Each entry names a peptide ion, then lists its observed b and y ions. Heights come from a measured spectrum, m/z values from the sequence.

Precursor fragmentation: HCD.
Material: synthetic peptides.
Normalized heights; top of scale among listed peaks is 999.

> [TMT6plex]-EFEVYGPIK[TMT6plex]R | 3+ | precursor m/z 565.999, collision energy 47
BEGIN PEAKS
175.12, 360 y1
359.21, 450 b1
371.76, 30 y4 2+
400.27, 50 y5 2+
481.80, 40 y6 2+
506.28, 380 b2
531.34, 50 y7 2+
532.38, 20 y2
595.86, 10 y8 2+
635.32, 999 b3
669.39, 20 y9 2+
734.39, 330 b4
742.51, 50 y4
761.44, 20 b9 2+
799.54, 120 y5
897.46, 70 b5
954.48, 110 b6
962.60, 110 y6
1061.67, 50 y7
1164.61, 10 b8
1190.71, 30 y8
END PEAKS

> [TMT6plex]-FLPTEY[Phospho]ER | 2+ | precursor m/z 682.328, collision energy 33
BEGIN PEAKS
175.12, 519 y1
304.16, 40 y2
377.24, 879 b1
437.67, 30 y6 2+
490.32, 999 b2
547.19, 200 y3
587.38, 30 b3
676.23, 30 y4
688.42, 110 b4
777.28, 60 y5
817.47, 330 b5
874.33, 969 y6
987.42, 350 y7
1060.50, 70 b6
1189.54, 200 b7
END PEAKS

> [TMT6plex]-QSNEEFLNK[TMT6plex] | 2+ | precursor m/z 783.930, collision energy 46
BEGIN PEAKS
358.23, 999 b1
376.28, 480 y1
445.26, 380 b2
490.32, 410 y2
559.30, 420 b3
603.40, 190 y3
688.35, 629 b4
750.47, 90 y4
817.39, 699 b5
879.51, 40 y5
964.46, 170 b6
1008.56, 10 y6
1077.54, 30 b7
1191.58, 20 b8
1209.63, 20 y8
END PEAKS

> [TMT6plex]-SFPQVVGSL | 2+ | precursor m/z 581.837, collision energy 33
BEGIN PEAKS
132.10, 120 y1
219.13, 250 y2
276.16, 60 y3
375.22, 50 y4
464.27, 300 b2
689.38, 999 b4
788.45, 819 b5
887.52, 240 b6
944.54, 110 b7
END PEAKS

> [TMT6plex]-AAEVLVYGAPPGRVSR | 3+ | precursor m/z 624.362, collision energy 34
BEGIN PEAKS
175.12, 370 y1
262.15, 30 y2
301.21, 130 b1
336.20, 40 y6 2+
361.22, 50 y3
372.24, 60 b2
384.73, 839 y7 2+
420.25, 90 y8 2+
448.76, 150 y9 2+
501.29, 280 b3
530.29, 280 y10 2+
574.34, 30 y5
579.82, 110 y11 2+
600.36, 799 b4
636.36, 60 y12 2+
671.39, 140 y6
685.90, 100 y13 2+
713.44, 999 b5
750.42, 80 y14 2+
755.93, 40 b13 2+
768.45, 370 y7
785.94, 130 y15 2+
805.47, 50 b14 2+
812.51, 609 b6
839.48, 40 y8
848.98, 210 b15 2+
896.51, 140 y9
975.57, 50 b7
1032.59, 110 b8
1059.57, 110 y10
1103.63, 90 b9
END PEAKS

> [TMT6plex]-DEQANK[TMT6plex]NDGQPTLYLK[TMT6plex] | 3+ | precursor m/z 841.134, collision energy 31
BEGIN PEAKS
345.20, 60 b1
376.28, 230 y1
474.24, 70 b2
482.31, 30 y6 2+
489.36, 130 y2
572.82, 40 b6 2+
602.30, 20 b3
629.84, 100 b7 2+
652.42, 140 y3
673.34, 20 b4
687.36, 999 b8 2+
715.87, 50 b9 2+
765.51, 40 y4
779.90, 549 b10 2+
828.42, 20 b11 2+
866.55, 30 y5
868.01, 30 y11 2+
878.95, 70 b12 2+
925.03, 40 y12 2+
935.49, 110 b13 2+
960.55, 30 y13 2+
963.61, 380 y6
1017.02, 90 b14 2+
1024.58, 60 y14 2+
1073.56, 80 b15 2+
1089.10, 60 y15 2+
1148.69, 410 y8
1263.71, 30 y9
1373.71, 40 b8
1558.79, 30 b10
END PEAKS

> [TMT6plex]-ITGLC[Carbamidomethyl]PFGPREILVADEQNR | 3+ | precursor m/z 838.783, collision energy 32
BEGIN PEAKS
175.12, 166 y1
343.25, 333 b1
417.22, 166 y3
546.26, 999 y4
774.44, 333 b5
842.48, 166 b13 2+
985.04, 666 b16 2+
1086.55, 333 y19 2+
END PEAKS

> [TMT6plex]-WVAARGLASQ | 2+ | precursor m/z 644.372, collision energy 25
BEGIN PEAKS
147.08, 410 y1
234.11, 500 y2
407.25, 440 b5 2+
416.25, 969 b1
435.76, 160 b6 2+
492.30, 180 b7 2+
515.32, 440 b2
527.82, 440 b8 2+
571.34, 999 b9 2+
586.36, 240 b3
702.39, 170 y7
773.43, 719 y8
872.49, 859 y9
END PEAKS

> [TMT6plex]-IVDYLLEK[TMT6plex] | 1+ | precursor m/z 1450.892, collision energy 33
BEGIN PEAKS
343.25, 330 b1
376.28, 889 y1
442.32, 260 b2
505.32, 539 y2
557.35, 999 b3
618.40, 460 y3
720.41, 509 b4
731.49, 240 y4
833.50, 629 b5
894.55, 400 y5
946.58, 320 b6
1009.58, 100 y6
1075.62, 250 b7
1108.65, 80 y7
END PEAKS

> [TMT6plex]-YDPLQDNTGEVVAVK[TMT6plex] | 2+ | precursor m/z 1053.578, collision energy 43
BEGIN PEAKS
376.28, 320 y1
393.23, 230 b1
475.34, 160 y2
508.26, 999 b2
546.38, 200 y3
605.31, 90 b3
645.45, 100 y4
718.40, 110 b4
744.52, 50 y5
846.46, 80 b5
930.58, 30 y7
961.48, 100 b6
1075.53, 30 b7
1233.59, 10 b9
1362.64, 50 b10
1461.71, 20 b11
END PEAKS

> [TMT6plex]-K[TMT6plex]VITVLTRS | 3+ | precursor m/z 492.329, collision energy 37
BEGIN PEAKS
106.05, 50 y1
262.15, 30 y2
294.22, 460 b1 2+
343.75, 599 b2 2+
363.20, 50 y3
400.29, 460 b3 2+
450.82, 829 b4 2+
476.28, 130 y4
500.35, 999 b5 2+
556.89, 500 b6 2+
575.35, 150 y5
587.43, 40 b1
607.42, 240 b7 2+
676.40, 440 y6
789.48, 190 y7
799.58, 20 b3
888.55, 140 y8
900.63, 30 b4
999.70, 30 b5
END PEAKS